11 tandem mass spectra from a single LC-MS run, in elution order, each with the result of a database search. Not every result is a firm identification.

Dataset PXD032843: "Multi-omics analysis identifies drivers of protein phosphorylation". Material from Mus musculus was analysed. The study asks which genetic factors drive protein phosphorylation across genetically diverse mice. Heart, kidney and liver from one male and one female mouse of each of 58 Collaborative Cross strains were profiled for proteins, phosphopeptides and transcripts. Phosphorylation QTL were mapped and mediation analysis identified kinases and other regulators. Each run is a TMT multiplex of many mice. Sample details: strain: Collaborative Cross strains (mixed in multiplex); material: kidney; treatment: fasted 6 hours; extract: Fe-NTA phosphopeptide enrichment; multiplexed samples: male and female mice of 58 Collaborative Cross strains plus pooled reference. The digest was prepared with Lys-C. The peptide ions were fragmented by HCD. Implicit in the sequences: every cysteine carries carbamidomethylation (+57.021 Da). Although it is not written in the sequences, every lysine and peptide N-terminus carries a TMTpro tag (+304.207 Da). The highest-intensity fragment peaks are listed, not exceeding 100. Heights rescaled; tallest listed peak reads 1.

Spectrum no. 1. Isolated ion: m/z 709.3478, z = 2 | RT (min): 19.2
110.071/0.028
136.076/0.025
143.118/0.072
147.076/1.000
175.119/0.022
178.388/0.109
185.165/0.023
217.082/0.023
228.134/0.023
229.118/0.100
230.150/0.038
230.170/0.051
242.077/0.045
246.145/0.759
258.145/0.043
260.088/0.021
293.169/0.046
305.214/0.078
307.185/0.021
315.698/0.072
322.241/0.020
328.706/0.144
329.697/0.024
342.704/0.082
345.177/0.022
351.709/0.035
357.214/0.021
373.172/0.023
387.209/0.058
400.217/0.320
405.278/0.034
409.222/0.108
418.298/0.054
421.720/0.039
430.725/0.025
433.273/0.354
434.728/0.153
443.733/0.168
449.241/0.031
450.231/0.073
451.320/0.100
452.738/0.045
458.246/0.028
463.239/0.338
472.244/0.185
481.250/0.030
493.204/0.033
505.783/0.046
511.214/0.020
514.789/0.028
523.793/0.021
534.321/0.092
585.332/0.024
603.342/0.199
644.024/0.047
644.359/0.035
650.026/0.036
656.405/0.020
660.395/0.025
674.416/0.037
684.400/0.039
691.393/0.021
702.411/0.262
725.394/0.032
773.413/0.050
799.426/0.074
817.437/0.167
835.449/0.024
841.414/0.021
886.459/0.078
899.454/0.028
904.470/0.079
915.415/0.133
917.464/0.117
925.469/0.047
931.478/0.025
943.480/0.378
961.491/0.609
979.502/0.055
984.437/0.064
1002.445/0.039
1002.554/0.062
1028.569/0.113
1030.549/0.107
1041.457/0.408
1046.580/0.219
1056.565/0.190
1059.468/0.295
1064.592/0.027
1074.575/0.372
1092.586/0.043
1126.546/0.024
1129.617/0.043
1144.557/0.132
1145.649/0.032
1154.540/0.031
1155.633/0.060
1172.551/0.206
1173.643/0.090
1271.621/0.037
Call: QTS(ph)VDSGIVQ
Estimated probability: 98%
Alternative assignments: none in contention
Calculated mass: 1416.6822 Da; Explained intensity: 54%
Fragment assignments: 147.076 -> y1 | 228.134 -> y2-H2O | 229.118 -> y2-NH3 | 242.077 -> int(DSG-H2O) | 246.145 -> y2 | 258.145 -> int(SGI) | 260.088 -> int(DSG) | 305.214 -> tag ion | 357.214 -> int(SGIV) | 373.172 -> int(DSGI) | 405.278 -> a1 | 433.273 -> b1 | 534.321 -> b2 | 603.342 -> b3-H3PO4 | 702.411 -> b4-H3PO4 | 817.437 -> b5-H3PO4 | 904.470 -> b6-H3PO4 | 915.415 -> b5 | 961.491 -> b7-H3PO4 | 984.437 -> b6-H2O | 1002.445 -> b6 | 1041.457 -> b7-H2O | 1059.468 -> b7 | 1074.575 -> b8-H3PO4 | 1144.557 -> a8 | 1154.540 -> b8-H2O | 1172.551 -> b8 | 1173.643 -> b9-H3PO4 | 1271.621 -> b9

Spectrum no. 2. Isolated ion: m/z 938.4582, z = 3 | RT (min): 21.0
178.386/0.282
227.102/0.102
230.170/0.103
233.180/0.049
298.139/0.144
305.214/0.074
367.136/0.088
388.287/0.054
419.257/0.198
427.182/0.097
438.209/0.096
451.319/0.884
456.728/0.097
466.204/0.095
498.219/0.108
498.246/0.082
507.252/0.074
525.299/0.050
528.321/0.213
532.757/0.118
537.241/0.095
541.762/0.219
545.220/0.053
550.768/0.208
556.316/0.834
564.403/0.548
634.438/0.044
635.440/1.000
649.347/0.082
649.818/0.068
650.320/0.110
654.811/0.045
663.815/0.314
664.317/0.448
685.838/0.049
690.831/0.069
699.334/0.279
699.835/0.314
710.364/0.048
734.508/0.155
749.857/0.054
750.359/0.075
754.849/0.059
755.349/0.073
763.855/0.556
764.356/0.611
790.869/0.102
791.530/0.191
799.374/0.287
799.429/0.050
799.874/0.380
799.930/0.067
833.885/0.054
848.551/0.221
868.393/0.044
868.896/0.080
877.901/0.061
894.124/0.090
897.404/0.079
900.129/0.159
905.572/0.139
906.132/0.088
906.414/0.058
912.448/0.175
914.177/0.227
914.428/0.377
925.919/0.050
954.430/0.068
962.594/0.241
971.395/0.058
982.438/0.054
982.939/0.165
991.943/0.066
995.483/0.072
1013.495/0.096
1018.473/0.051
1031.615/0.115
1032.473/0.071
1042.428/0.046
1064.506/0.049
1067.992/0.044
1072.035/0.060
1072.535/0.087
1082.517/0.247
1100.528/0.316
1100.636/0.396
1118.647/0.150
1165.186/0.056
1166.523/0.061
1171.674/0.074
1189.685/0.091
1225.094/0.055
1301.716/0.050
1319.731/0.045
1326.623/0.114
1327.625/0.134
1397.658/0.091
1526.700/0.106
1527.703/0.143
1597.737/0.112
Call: NHPGSDTSPEAEASS(ph)GGGGVALK
Estimated probability: 60%
Alternative assignments: NHPGSDTSPEAEAS(ph)SGGGGVALK, 35%
Fragment assignments for the leading candidate: 227.102 -> int(PE) | 298.139 -> int(PEA) | 305.214 -> tag ion | 419.257 -> b1 | 427.182 -> int(PEAE) | 451.319 -> y1 | 456.728 -> b6^2+ | 498.219 -> int(PEAEA) | 498.246 -> b7-H2O^2+ | 507.252 -> b7^2+ | 528.321 -> a2 | 541.762 -> b8-H2O^2+ | 545.220 -> int(PGSDTS) | 550.768 -> b8^2+ | 556.316 -> b2 | 564.403 -> y2 | 635.440 -> y3 | 654.811 -> b10-H2O^2+ | 663.815 -> b10^2+ | 664.317 -> b10^2+ M+1 | 699.334 -> b11^2+ | 699.835 -> b11^2+ M+1 | 734.508 -> y4 | 754.849 -> b12-H2O^2+ | 755.349 -> b12-NH3^2+ | 763.855 -> b12^2+ | 764.356 -> b12^2+ M+1 | 791.530 -> y5 | 799.374 -> b13^2+ | 799.874 -> b13^2+ M+1 | 833.885 -> b14-H2O^2+ | 848.551 -> y6 | 905.572 -> y7 | 912.448 -> b6 | 962.594 -> y8 | 995.483 -> b7-H2O | 1013.495 -> b7 | 1031.615 -> y9-H3PO4 | 1072.535 -> a8 | 1082.517 -> b8-H2O | 1100.528 -> b8 | 1118.647 -> y10-H3PO4 | 1189.685 -> y11-H3PO4 | 1326.623 -> b10 | 1327.625 -> b10 M+1 | 1397.658 -> b11 | 1526.700 -> b12 | 1527.703 -> b12 M+1 | 1597.737 -> b13

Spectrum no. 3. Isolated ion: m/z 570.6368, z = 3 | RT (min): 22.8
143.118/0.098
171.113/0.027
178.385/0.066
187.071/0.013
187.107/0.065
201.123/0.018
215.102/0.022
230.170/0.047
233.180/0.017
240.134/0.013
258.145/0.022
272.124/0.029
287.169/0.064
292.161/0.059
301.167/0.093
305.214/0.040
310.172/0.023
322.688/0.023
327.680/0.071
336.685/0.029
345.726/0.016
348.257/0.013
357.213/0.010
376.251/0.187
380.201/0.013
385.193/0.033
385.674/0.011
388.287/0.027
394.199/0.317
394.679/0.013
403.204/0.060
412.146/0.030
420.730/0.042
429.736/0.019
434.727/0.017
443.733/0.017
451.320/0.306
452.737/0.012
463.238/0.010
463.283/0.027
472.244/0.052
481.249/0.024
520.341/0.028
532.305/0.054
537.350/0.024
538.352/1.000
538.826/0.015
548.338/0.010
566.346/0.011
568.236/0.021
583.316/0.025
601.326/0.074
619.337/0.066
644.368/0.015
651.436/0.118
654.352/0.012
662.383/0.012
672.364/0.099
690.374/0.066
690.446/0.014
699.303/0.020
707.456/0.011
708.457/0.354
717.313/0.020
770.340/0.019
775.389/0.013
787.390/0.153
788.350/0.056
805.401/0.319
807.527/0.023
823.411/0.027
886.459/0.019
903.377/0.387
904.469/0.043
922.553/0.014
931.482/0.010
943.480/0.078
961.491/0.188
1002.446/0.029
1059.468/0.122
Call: ASS(ph)SADVGISK
Estimated probability: 85%
Alternative assignments: AS(ph)SSADVGISK, 10%; ASSS(ph)ADVGISK, 5%
Calculated mass: 1708.8894 Da; Explained intensity: 68%
Fragment assignments for the leading candidate: 143.118 -> int(GI-CO) | 171.113 -> int(GI) | 187.071 -> int(AD) | 187.107 -> int(DV-CO) | 201.123 -> int(IS) | 215.102 -> int(DV) | 240.134 -> int(GIS-H2O) | 258.145 -> int(GIS) | 272.124 -> int(DVG) | 305.214 -> tag ion | 345.726 -> y4-H2O^2+ | 348.257 -> a1 | 357.213 -> int(VGIS) | 376.251 -> b1 | 451.320 -> y1 | 463.283 -> b2 | 520.341 -> y2-H2O | 532.305 -> b3-H3PO4 | 538.352 -> y2 | 619.337 -> b4-H3PO4 | 651.436 -> y3 | 690.374 -> b5-H3PO4 | 690.446 -> y4-H2O | 699.303 -> b4-H2O | 708.457 -> y4 | 717.313 -> b4 | 770.340 -> b5-H2O | 788.350 -> b5 | 805.401 -> b6-H3PO4 | 807.527 -> y5 | 903.377 -> b6 | 904.469 -> b7-H3PO4 | 922.553 -> y6 | 961.491 -> b8-H3PO4 | 1002.446 -> b7 | 1059.468 -> b8

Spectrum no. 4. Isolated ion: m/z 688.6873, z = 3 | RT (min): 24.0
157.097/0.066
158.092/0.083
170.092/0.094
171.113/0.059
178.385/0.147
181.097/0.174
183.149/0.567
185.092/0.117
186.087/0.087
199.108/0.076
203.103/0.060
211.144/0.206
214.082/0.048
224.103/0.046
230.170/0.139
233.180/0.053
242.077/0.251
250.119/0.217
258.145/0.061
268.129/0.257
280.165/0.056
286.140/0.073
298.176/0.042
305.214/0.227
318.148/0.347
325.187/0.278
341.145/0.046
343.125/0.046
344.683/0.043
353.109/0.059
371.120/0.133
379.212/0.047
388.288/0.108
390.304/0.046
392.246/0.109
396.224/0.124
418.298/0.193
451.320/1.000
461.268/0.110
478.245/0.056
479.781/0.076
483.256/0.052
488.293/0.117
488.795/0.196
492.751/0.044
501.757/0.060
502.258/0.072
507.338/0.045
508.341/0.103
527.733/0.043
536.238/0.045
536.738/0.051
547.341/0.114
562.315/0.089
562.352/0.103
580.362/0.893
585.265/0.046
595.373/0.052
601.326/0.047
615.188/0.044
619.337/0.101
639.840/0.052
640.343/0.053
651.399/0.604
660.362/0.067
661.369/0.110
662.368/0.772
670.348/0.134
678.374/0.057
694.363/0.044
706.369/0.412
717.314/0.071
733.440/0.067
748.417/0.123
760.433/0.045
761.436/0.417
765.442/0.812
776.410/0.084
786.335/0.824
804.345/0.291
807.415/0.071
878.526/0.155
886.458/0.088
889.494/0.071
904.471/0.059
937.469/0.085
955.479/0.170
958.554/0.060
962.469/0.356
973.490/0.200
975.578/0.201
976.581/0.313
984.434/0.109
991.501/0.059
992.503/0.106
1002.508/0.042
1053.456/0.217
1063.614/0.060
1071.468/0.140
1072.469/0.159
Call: SS(ph)TGSPTSPINAEK
Estimated probability: 75%
Alternative assignments: SST(ph)GSPTSPINAEK, 20%
Fragment assignments for the leading candidate: 157.097 -> int(SP-CO) | 158.092 -> int(NA-CO) | 171.113 -> int(PT-CO) | 181.097 -> int(PT-H2O) | 183.149 -> int(PI-CO) | 185.092 -> int(SP) | 186.087 -> int(NA) | 199.108 -> int(PT) | 211.144 -> int(PI) | 268.129 -> int(SPT-H2O) | 280.165 -> int(SPI-H2O) | 286.140 -> int(SPT) | 298.176 -> int(SPI) | 305.214 -> tag ion | 325.187 -> int(PIN) | 392.246 -> b1 | 396.224 -> int(PINA) | 451.320 -> y1 | 461.268 -> b2-H3PO4 | 479.781 -> y6-NH3^2+ | 488.293 -> y6^2+ | 562.315 -> b3-H3PO4 | 562.352 -> y2-H2O | 580.362 -> y2 | 619.337 -> b4-H3PO4 | 651.399 -> y3 | 706.369 -> b5-H3PO4 | 717.314 -> b4 | 748.417 -> y4-NH3 | 765.442 -> y4 | 786.335 -> b5-H2O | 804.345 -> b5 | 878.526 -> y5 | 904.471 -> b7-H3PO4 | 958.554 -> y6-NH3 | 975.578 -> y6 | 984.434 -> b7-H2O | 991.501 -> b8-H3PO4 | 1071.468 -> b8-H2O | 1072.469 -> b8-H2O M+1

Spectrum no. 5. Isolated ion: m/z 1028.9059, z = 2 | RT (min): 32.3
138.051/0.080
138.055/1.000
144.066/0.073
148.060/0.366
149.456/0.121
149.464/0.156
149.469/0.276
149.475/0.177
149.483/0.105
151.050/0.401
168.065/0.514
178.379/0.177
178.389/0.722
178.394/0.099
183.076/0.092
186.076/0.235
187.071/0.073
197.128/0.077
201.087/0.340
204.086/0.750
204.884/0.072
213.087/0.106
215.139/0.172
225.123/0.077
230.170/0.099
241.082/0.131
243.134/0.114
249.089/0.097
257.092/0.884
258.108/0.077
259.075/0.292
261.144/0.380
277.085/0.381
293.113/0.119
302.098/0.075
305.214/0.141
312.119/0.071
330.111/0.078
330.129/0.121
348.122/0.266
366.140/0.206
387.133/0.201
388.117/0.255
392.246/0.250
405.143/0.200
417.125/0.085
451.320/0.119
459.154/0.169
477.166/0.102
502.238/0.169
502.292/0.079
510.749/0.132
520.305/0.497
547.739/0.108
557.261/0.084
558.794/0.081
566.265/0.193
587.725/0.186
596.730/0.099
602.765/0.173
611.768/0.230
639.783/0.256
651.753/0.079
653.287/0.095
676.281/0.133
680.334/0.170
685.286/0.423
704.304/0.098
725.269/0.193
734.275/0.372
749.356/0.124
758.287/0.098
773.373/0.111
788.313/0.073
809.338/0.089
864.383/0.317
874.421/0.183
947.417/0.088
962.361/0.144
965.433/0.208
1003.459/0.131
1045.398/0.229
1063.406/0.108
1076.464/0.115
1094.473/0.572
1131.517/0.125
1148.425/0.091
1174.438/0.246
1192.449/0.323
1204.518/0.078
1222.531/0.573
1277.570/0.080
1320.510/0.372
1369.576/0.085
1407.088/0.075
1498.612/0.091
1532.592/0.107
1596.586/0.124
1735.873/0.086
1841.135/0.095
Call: SQCS(ph)DTEQM(ox)EAELE
Estimated probability: 99%
Alternative assignments: none in contention
Calculated mass: 2055.7975 Da; Explained intensity: 33%
Fragment assignments: 148.060 -> y1 | 243.134 -> y2-H2O | 261.144 -> y2 | 305.214 -> tag ion | 312.119 -> int(EAE-H2O) | 330.111 -> int(M(ox)EA-H2O) | 330.129 -> int(EAE) | 348.122 -> int(M(ox)EA) | 387.133 -> int(EQM(ox)-H2O) | 392.246 -> b1 | 405.143 -> int(EQM(ox)) | 477.166 -> int(M(ox)EAE) | 502.292 -> b2-H2O | 520.305 -> b2 | 680.334 -> b3 | 749.356 -> b4-H3PO4 | 864.383 -> b5-H3PO4 | 962.361 -> b5 | 965.433 -> b6-H3PO4 | 1045.398 -> b6-H2O | 1063.406 -> b6 | 1094.473 -> b7-H3PO4 | 1174.438 -> b7-H2O | 1192.449 -> b7 | 1222.531 -> b8-H3PO4 | 1320.510 -> b8 | 1369.576 -> b9-H3PO4 | 1498.612 -> b10-H3PO4 | 1532.592 -> b10-CH4SO | 1596.586 -> b10

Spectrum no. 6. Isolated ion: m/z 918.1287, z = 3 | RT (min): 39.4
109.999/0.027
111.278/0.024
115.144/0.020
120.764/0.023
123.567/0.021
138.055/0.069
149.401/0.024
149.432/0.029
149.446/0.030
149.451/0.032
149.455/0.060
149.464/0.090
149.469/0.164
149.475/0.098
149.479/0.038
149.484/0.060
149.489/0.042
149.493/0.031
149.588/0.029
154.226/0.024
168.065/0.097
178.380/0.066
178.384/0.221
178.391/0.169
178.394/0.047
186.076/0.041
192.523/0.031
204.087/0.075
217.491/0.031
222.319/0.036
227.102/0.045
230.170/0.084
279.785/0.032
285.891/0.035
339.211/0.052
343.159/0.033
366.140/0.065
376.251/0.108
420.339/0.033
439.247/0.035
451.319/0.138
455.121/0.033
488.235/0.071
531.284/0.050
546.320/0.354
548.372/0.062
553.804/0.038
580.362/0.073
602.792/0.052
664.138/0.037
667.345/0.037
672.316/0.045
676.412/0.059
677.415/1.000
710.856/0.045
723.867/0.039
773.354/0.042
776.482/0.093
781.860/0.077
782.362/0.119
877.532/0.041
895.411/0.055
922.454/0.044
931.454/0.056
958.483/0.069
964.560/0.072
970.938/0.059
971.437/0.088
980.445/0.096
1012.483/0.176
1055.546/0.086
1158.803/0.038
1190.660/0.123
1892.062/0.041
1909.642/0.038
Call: ATS(ph)PPHLDGTSNPESTVPEK
Estimated probability: 95%
Alternative assignments: none in contention
Calculated mass: 2751.3614 Da; Explained intensity: 44%
Fragment assignments: 227.102 -> int(PE) | 339.211 -> y3^2+ | 376.251 -> b1 | 439.247 -> b6-H3PO4^2+ | 451.319 -> y1 | 488.235 -> b6^2+ | 546.320 -> b3-H3PO4 | 580.362 -> y2 | 672.316 -> b10-H2O^2+ | 677.415 -> y3 | 773.354 -> b12-NH3^2+ | 776.482 -> y4 | 781.860 -> b12^2+ | 782.362 -> b12^2+ M+1 | 877.532 -> y5 | 964.560 -> y6 | 980.445 -> b16-NH3^2+ | 1190.660 -> y8

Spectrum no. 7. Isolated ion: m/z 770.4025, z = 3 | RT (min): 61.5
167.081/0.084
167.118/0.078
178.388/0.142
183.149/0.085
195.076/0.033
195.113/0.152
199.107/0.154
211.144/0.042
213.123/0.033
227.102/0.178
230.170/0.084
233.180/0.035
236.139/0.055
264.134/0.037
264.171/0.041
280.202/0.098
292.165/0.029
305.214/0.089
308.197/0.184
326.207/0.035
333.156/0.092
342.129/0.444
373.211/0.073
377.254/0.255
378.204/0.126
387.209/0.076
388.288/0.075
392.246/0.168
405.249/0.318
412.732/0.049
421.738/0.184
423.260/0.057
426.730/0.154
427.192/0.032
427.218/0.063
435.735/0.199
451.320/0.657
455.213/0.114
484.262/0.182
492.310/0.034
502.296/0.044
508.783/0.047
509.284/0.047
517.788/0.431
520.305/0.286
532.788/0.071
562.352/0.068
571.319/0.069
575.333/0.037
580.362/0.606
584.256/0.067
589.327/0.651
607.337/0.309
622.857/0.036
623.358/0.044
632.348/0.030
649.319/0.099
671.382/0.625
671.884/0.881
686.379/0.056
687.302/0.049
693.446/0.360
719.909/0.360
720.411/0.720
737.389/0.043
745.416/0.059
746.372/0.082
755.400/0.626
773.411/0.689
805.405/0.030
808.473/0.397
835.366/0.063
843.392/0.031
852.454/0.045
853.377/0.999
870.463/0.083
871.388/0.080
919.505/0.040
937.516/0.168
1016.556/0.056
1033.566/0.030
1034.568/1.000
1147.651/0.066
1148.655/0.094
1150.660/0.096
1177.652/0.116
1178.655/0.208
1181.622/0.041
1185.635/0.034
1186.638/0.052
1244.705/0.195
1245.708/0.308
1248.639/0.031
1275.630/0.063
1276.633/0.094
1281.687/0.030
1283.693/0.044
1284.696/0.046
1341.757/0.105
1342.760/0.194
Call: SQS(ph)PSPPPLPEDLEK
Estimated probability: 98%
Alternative assignments: none in contention
Calculated mass: 2308.1849 Da; Explained intensity: 68%
Fragment assignments: 167.118 -> int(PP-CO) | 183.149 -> int(PL-CO) | 195.113 -> int(PP) | 199.107 -> int(PE-CO) | 211.144 -> int(PL) | 227.102 -> int(PE) | 292.165 -> int(PPP) | 305.214 -> tag ion | 308.197 -> int(PPL) | 342.129 -> int(PED) | 392.246 -> b1 | 405.249 -> int(PPPL) | 451.320 -> y1 | 455.213 -> int(LPED) | 492.310 -> a2 | 502.296 -> b2-H2O | 508.783 -> y6-H2O^2+ | 509.284 -> y6-H2O^2+ M+1 | 517.788 -> y6^2+ | 520.305 -> b2 | 562.352 -> y2-H2O | 580.362 -> y2 | 584.256 -> int(PEDLE) | 589.327 -> b3-H3PO4 | 622.857 -> y8^2+ | 623.358 -> y8^2+ M+1 | 649.319 -> int(PPLPED) | 671.382 -> y9^2+ | 671.884 -> y9^2+ M+1 | 686.379 -> b4-H3PO4 | 687.302 -> b3 | 693.446 -> y3 | 719.909 -> y10^2+ | 773.411 -> b5-H3PO4 | 808.473 -> y4 | 843.392 -> a5 | 853.377 -> b5-H2O | 870.463 -> b6-H3PO4 | 871.388 -> b5 | 919.505 -> y5-H2O | 937.516 -> y5 | 1016.556 -> y6-H2O | 1034.568 -> y6 | 1147.651 -> y7 | 1148.655 -> y7 M+1 | 1177.652 -> b9-H3PO4 | 1244.705 -> y8 | 1275.630 -> b9 | 1276.633 -> b9 M+1 | 1341.757 -> y9

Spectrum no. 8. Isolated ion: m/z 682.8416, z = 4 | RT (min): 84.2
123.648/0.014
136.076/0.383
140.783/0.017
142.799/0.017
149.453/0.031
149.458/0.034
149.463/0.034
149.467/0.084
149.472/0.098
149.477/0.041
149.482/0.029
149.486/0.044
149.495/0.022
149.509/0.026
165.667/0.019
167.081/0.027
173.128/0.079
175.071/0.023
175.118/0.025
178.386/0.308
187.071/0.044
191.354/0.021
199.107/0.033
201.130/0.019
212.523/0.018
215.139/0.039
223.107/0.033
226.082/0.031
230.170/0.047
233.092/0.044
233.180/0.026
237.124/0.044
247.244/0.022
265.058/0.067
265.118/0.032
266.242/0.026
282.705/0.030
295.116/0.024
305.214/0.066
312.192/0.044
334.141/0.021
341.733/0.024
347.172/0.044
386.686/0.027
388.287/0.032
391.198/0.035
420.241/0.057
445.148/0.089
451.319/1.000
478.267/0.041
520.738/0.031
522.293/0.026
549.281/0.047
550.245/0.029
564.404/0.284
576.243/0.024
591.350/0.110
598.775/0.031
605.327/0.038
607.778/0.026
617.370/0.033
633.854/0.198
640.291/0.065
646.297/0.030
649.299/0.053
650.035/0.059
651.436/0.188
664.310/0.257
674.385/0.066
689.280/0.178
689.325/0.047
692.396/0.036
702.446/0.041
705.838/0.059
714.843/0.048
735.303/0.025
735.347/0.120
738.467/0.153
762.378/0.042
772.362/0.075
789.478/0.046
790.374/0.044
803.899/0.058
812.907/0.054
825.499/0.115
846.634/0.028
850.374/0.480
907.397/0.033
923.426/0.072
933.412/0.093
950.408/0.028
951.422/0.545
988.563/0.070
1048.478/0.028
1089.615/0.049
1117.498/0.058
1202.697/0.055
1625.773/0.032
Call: DEDADTPS(ph)PTLLTYSSSLK
Estimated probability: 95%
Alternative assignments: none in contention
Calculated mass: 2727.3389 Da; Explained intensity: 59%
Fragment assignments: 136.076 -> Y immonium | 175.071 -> int(SS) | 187.071 -> int(DA) | 199.107 -> int(TP) | 215.139 -> int(TL) | 237.124 -> int(TY-CO) | 265.058 -> int(PS(ph)) | 265.118 -> int(TY) | 282.705 -> y2^2+ | 305.214 -> tag ion | 312.192 -> int(PTL) | 420.241 -> b1 | 451.319 -> y1 | 549.281 -> b2 | 564.404 -> y2 | 576.243 -> int(PS(ph)PTL) | 646.297 -> b3-H2O | 651.436 -> y3 | 664.310 -> b3 | 689.325 -> int(PS(ph)PTLL) | 735.347 -> b4 | 738.467 -> y4 | 825.499 -> y5 | 850.374 -> b5 | 923.426 -> a6 | 933.412 -> b6-H2O | 951.422 -> b6 | 988.563 -> y6 | 1048.478 -> b7 | 1089.615 -> y7 | 1117.498 -> b8-H3PO4 | 1202.697 -> y8

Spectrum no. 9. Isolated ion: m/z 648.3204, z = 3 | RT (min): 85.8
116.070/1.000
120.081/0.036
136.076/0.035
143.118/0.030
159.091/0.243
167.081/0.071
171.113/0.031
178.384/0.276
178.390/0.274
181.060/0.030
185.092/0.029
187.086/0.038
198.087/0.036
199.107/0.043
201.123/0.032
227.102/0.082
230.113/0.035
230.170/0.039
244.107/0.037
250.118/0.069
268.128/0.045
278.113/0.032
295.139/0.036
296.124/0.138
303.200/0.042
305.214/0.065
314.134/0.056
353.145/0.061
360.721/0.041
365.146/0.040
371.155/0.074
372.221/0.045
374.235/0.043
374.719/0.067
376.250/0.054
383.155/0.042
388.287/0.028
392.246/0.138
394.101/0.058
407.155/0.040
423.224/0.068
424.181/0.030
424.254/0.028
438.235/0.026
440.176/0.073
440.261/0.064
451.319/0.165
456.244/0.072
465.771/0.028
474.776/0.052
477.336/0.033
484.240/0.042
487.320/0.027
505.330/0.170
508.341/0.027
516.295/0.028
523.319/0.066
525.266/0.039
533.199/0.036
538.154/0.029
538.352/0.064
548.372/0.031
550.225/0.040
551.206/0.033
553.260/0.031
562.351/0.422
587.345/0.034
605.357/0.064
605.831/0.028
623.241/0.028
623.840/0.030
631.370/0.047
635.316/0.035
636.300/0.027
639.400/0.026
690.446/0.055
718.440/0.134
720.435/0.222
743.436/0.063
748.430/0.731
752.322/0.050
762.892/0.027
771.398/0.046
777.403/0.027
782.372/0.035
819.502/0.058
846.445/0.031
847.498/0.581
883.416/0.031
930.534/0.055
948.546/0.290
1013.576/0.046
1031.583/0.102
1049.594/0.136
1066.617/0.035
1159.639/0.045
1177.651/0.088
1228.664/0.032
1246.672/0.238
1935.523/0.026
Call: SIGWVTTQS(ph)PESGIP
Estimated probability: 95%
Alternative assignments: none in contention
Calculated mass: 1941.9410 Da; Explained intensity: 60%
Fragment assignments: 116.070 -> y1 | 143.118 -> int(IG-CO) | 159.091 -> W immonium | 171.113 -> int(IG) | 199.107 -> int(PE-CO) | 201.123 -> int(VT) | 227.102 -> int(PE) | 230.113 -> int(TQ) | 244.107 -> int(GW) | 296.124 -> int(PES-H2O) | 305.214 -> tag ion | 314.134 -> int(PES) | 371.155 -> int(PESG) | 392.246 -> b1 | 394.101 -> int(S(ph)PE) | 477.336 -> a2 | 484.240 -> y5-H2O | 487.320 -> b2-H2O | 505.330 -> b2 | 562.351 -> b3 | 720.435 -> a4 | 748.430 -> b4 | 819.502 -> a5 | 847.498 -> b5 | 930.534 -> b6-H2O | 948.546 -> b6 | 1031.583 -> b7-H2O | 1049.594 -> b7 | 1159.639 -> b8-H2O | 1177.651 -> b8 | 1246.672 -> b9-H3PO4

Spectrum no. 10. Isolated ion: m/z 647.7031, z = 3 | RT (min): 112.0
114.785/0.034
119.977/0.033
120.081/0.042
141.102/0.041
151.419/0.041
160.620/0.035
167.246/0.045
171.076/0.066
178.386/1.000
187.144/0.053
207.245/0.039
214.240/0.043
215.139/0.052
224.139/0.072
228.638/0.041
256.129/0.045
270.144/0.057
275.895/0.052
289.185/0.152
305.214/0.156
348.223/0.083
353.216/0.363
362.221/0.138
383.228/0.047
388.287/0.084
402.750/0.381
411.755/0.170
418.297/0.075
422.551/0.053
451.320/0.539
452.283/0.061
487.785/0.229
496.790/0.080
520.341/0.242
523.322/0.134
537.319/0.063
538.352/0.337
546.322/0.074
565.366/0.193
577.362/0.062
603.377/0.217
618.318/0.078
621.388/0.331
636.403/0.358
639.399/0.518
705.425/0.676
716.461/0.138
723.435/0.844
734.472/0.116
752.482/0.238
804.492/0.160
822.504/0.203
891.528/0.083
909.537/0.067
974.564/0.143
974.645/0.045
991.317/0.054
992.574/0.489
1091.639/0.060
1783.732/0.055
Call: FLASVST(ph)VLTSK
Estimated probability: 40%
Alternative assignments: FIASVST(ph)VLTSK, 40%; FLASVS(ph)TVLTSK, 20%
Fragment assignments for the leading candidate: 120.081 -> F immonium | 187.144 -> int(LT-CO) | 215.139 -> int(LT) | 305.214 -> tag ion | 451.320 -> y1 | 452.283 -> b1 | 520.341 -> y2-H2O | 538.352 -> y2 | 565.366 -> b2 | 621.388 -> y3-H2O | 636.403 -> b3 | 639.399 -> y3 | 705.425 -> b4-H2O | 723.435 -> b4 | 734.472 -> y4-H2O | 752.482 -> y4 | 804.492 -> b5-H2O | 822.504 -> b5 | 891.528 -> b6-H2O | 909.537 -> b6 | 992.574 -> b7-H3PO4 | 1091.639 -> b8-H3PO4

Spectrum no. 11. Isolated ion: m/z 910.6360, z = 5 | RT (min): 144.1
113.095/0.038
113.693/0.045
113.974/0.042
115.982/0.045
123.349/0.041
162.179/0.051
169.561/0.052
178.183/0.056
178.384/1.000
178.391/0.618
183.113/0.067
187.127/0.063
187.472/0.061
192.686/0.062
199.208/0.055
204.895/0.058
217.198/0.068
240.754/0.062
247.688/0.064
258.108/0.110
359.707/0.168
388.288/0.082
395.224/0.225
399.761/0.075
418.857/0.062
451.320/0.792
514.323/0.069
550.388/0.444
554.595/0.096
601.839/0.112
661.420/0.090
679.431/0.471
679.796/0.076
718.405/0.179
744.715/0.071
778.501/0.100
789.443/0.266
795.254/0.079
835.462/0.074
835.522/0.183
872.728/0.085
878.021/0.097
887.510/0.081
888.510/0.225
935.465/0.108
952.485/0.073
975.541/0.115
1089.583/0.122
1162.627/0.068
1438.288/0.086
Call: VQGEAVSNIQENTQTPTVQEESEEEEVDET(ph)GVEVK
Estimated probability: 45%
Alternative assignments: VQGEAVSNIQENTQTPTVQEES(ph)EEEEVDETGVEVK, 15%; VQGEAVSNIQENTQT(ph)PTVQEESEEEEVDETGVEVK, 15%; VQGEAVSNIQENTQTPT(ph)VQEESEEEEVDETGVEVK, 10%
Fragment assignments for the leading candidate: 258.108 -> int(QE) | 451.320 -> y1 | 550.388 -> y2 | 661.420 -> y3-H2O | 679.431 -> y3 | 718.405 -> b4 | 778.501 -> y4 | 789.443 -> b5 | 835.522 -> y5 | 888.510 -> b6 | 975.541 -> b7 | 1089.583 -> b8 | 1162.627 -> y8-H3PO4